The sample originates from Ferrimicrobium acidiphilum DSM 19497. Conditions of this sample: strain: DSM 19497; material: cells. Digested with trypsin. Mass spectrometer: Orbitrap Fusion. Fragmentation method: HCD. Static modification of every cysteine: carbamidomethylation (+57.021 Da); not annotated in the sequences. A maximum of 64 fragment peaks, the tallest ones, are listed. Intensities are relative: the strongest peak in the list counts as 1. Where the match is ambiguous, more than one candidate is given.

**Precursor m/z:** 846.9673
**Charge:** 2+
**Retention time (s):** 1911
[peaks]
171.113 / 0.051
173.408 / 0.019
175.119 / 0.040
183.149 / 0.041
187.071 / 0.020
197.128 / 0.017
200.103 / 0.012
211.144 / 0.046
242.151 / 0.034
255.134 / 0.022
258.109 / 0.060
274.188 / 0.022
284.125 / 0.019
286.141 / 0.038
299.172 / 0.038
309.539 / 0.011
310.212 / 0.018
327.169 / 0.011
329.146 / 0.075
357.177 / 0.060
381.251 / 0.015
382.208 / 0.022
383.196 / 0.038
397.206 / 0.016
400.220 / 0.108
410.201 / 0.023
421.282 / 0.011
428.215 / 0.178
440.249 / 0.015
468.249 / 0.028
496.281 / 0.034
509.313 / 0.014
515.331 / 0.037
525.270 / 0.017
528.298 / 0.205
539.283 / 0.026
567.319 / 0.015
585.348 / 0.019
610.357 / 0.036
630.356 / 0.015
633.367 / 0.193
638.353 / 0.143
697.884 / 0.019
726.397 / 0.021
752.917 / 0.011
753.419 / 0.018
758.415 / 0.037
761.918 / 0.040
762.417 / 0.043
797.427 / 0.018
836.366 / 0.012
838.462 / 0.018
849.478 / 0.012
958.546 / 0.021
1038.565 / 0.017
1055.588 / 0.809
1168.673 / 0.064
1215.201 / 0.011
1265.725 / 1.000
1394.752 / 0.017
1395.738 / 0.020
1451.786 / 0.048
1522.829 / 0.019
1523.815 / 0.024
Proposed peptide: VAAGEPLPLSQDQIVR [0.99]
Explained intensity: 89%; Cleavages seen: 12 of 15; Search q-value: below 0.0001; Protein: biotin carboxylase (accA1, A0A0D8FYI1); Observed mass: 1691.920 Da; Stretches of unproven order: P8-S10, Q13-I14
Ion assignments:
y1 +R	175.119
y2 +V	274.188
y4 +QI	515.331
y5 +D	630.356
y6 +Q	758.415
y9 +PLS	1055.588
y9++	528.298
y10 +L	1168.673
y11 +P	1265.725
y11++	633.367
y12++ +E	697.884
y13 +G	1451.786
y13++	726.397
y14 +A	1522.829
y14++	761.918
y15++ +A	797.427
b2 +VA	171.113
b3 +A	242.151
b4 +G	299.172
b5 +E	428.215
b6 +P	525.270
b7 +L	638.353
y9-NH3	1038.565
y14-H2O++	752.917
b5-H2O	410.201
a5	400.220
a7	610.357
parent-NH3++	838.462
int PL-CO	183.149
int GE	187.071
int AAG	200.103
int PL	211.144
int AGE	258.109
int GEP	284.125
int AAGE	329.146
int DQI	357.177
int GEPL	397.206
int PLPL	421.282
y14-H2O++ 13C	753.419
y14++ 13C	762.417